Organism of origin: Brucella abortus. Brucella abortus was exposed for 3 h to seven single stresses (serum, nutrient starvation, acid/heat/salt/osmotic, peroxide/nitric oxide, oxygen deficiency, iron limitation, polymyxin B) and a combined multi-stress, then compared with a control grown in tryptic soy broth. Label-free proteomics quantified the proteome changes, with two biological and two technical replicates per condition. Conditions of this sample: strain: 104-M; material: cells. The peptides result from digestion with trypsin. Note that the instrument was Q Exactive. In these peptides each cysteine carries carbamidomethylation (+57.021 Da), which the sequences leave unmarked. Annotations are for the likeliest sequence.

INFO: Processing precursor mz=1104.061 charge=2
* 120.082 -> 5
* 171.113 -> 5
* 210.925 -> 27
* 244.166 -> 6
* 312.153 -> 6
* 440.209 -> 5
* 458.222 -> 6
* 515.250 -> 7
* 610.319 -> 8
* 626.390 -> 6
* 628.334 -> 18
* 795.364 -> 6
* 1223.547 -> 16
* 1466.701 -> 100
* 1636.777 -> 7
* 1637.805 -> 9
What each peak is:
y2: 244.17
y7: 795.36
y14: 1466.70
y16: 1636.78
b2: 171.11
b7: 628.33
b7-H2O: 610.32
imm. F: 120.08
Possible identities:
1. AVITDAGLPGADLAFMSGFEPK: strong, 90%
Calculated monoisotopic mass: 2206.0980 Da | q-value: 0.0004 | From protein: aminomethyltransferase (gcvT, Q578L1) | Residues: 158-179 | Species: Brucella abortus | Neutral mass: 2206.107 Da